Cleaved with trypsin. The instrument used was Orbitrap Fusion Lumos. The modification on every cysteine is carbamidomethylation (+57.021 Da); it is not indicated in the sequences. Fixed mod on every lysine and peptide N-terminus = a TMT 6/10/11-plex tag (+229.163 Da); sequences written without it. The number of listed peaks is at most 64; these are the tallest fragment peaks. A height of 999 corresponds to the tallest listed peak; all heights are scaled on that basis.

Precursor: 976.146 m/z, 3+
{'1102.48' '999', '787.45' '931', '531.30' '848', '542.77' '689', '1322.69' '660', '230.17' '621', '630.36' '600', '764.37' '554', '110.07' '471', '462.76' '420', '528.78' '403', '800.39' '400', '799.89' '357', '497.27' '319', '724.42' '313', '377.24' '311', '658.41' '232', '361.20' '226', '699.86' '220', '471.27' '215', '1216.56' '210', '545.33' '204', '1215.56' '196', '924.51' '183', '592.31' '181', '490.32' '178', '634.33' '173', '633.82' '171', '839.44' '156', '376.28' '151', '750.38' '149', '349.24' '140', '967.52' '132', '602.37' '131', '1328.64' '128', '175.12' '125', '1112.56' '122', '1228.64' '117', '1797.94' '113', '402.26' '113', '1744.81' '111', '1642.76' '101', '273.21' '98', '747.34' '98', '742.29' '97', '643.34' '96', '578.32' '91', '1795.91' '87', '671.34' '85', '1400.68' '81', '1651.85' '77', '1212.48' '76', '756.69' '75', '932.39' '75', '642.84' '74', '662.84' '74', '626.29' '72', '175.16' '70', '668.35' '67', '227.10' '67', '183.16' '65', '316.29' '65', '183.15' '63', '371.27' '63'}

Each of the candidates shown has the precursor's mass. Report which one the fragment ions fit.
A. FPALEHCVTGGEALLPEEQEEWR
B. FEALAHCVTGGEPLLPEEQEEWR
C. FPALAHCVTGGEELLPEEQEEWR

FPALEHCVTGGEALLPEEQEEWR, candidate A.

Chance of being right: 99%
Labelled peaks: {"110.07": "imm. H", "175.12": "y1", "227.10": "int PE", "230.17": "tag ion", "349.24": "a1", "361.20": "y2", "377.24": "b1", "462.76": "b6++", "542.77": "b7++", "545.33": "b3", "592.31": "b8++", "633.82": "b9-H2O++", "634.33": "b9-H2O++ iso1", "642.84": "b9++", "643.34": "b9++ iso1", "658.41": "b4", "671.34": "b10++", "699.86": "b11++", "742.29": "int PEEQEE", "747.34": "y5", "764.37": "b12++", "787.45": "b5", "799.89": "b13++", "800.39": "b13++ iso1", "924.51": "b6", "1102.48": "y8", "1215.56": "y9", "1216.56": "y9 iso1", "1328.64": "y10", "1642.76": "y14"}